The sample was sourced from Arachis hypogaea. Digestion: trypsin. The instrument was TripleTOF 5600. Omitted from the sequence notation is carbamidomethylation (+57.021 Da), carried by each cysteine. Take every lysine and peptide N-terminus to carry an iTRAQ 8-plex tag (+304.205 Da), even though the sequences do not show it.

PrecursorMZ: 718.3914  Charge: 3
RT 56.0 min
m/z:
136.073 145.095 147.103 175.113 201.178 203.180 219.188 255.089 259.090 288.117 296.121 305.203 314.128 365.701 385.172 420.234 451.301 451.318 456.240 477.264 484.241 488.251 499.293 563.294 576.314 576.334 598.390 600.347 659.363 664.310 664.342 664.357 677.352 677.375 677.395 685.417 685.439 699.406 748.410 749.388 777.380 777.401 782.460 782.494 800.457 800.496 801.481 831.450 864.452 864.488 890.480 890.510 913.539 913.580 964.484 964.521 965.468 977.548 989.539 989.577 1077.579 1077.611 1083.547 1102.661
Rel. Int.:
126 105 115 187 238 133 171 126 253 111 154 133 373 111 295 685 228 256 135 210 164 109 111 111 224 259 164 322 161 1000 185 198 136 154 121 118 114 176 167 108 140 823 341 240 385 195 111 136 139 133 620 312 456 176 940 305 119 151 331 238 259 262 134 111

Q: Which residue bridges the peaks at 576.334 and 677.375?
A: Delta = 101.041; match: threonine (T) (residue mass 101.048).

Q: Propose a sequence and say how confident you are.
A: N[Deamidated]GVTATDLVLTVTQM[Oxidation]LR
Match probability: 99%
Runners-up: n/a

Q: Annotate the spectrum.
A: 964.48 (b7); 420.23 (b1); 913.54 (y8-CH4SO); 800.46 (y7-CH4SO); 600.35 (y5-CH4SO); 1077.58 (b8); 576.33 (b3); 477.26 (b2); 664.34 (y5); 748.41 (b5); 659.36 (b4-H2O); 677.38 (b4); 977.55 (y8); 864.45 (y7); 831.45 (b6-H2O); 499.29 (y4-CH4SO); 563.29 (y4); 288.12 (internal ATD)

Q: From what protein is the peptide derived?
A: aconitate hydratase (Ahy_A08g039624, A0A445BWT0), residues 350 to 366 (shared; other genes: 3).

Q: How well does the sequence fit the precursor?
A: Theory gives m/z 718.3978; the error is then -8.9 ppm.

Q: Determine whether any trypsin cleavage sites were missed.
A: No missed sites.

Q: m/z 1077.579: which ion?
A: m/z 1077.579 is assigned as b8, that is, the first 8 residues (NGVTATDL), charge 1+.